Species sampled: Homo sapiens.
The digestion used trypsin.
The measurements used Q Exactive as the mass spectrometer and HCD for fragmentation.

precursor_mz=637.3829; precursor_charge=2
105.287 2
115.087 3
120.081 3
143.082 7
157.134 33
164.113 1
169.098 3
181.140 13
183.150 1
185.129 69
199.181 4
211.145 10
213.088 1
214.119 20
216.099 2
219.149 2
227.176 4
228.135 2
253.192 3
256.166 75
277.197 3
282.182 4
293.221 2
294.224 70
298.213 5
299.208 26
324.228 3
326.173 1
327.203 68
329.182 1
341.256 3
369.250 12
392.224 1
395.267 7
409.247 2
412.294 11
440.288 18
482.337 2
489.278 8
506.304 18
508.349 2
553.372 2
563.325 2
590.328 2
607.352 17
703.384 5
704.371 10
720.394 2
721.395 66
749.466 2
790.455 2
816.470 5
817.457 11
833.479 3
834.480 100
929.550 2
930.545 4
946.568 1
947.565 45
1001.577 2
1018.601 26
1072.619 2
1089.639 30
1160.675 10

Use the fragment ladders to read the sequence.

The precursor m/z of 637.3829 at charge 2+ translates to a neutral mass of 1272.751 Da.

y ladder, read from the C-terminal end, beginning with water plus a proton (19.018):
y1 181.140: +162.122 = R(+6.02)
y2 294.224: +113.084 = L/I
y3 409.247: +115.023 = D
y4 506.304: +97.057 = P
y5 607.352: +101.048 = T
y6 721.395: +114.043 = N
y7 834.480: +113.085 = L/I
y8 947.565: +113.085 = L/I
y9 1018.601: +71.036 = A
y10 1089.639: +71.038 = A
y11 1160.675: +71.036 = A
MH+ exceeds the last y ion by 113.08, corresponding to L/I

b ladder from the N-terminus, baseline proton = 1.007:
b2 185.129: +184.122 = perhaps A + L/I (order unknown)
b3 256.166: +71.037 = A
b4 327.203: +71.037 = A
b5 440.288: +113.085 = L/I
b6 553.372: +113.084 = L/I

matched_peptide = IAAAILNTPDLR[+6.0201]; calculated_mass = 1272.750 Da. Note that the steps do not separate L from I.

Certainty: 99%
Ion assignments: {"y1": 181.140, "y2": 294.224, "y3": 409.247, "y4": 506.304, "y5": 607.352, "y6": 721.395, "y7": 834.480, "y8": 947.565, "y9": 1018.601, "y10": 1089.639, "y11": 1160.675, "b2": 185.129, "b3": 256.166, "b4": 327.203, "b5": 440.288, "b6": 553.372, "y1-NH3": 164.113, "y2-NH3": 277.197, "y3-NH3": 392.224, "y4-NH3": 489.278, "y5-NH3": 590.328, "y6-H2O": 703.384, "y6-NH3": 704.371, "y7-H2O": 816.470, "y7-NH3": 817.457, "y8-H2O": 929.550, "y8-NH3": 930.545, "y9-NH3": 1001.577, "y10-NH3": 1072.619, "a2": 157.134, "a4": 299.208, "a5": 412.294, "int(AA-CO)": 115.087, "int(AA)": 143.082, "int(IL-CO)": 199.181, "int(PD)": 213.088, "int(AAA)": 214.119, "int(NT)": 216.099, "int(IL)": 227.176, "int(LN)": 228.135, "int(AIL)": 298.213, "int(PDL)": 326.173, "int(LNT)": 329.182, "int(AAIL)": 369.250}